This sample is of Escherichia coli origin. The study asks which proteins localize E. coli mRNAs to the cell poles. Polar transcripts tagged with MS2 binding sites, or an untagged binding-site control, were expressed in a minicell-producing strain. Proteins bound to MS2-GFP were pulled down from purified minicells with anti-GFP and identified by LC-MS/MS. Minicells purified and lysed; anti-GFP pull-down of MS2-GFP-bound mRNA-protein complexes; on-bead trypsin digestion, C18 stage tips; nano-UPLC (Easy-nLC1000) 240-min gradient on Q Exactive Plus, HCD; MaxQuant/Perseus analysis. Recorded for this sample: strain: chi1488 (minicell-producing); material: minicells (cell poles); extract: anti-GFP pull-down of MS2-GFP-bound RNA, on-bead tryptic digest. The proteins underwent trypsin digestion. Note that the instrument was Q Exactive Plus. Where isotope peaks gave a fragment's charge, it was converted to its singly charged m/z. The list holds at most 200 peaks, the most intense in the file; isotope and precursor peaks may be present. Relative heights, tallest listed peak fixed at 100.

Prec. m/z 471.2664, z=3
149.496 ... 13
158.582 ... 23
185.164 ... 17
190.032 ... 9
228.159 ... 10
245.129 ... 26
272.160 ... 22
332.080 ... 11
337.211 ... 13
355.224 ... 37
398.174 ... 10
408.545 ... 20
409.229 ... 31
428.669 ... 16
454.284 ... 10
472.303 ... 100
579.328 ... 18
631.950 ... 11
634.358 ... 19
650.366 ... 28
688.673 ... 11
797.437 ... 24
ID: SALVPFFAGIPHR
Confidence: good
Other candidates: -
Modified residues: none
Theoretical neutral mass: 1410.7772 Da
Error: +0.1 ppm
Matched intensity: 26%
Backbone bonds with an ion: 5 of 12
Protein's organism: Escherichia coli
Precursor neutral mass: 1410.777 Da
Order taken from the database: S1-L3, V4-F6, G9-I10, P11-R13
Ion assignments: 272.160 is b3, 409.229 is y3, 579.328 is y5, 650.366 is y6, 797.437 is y7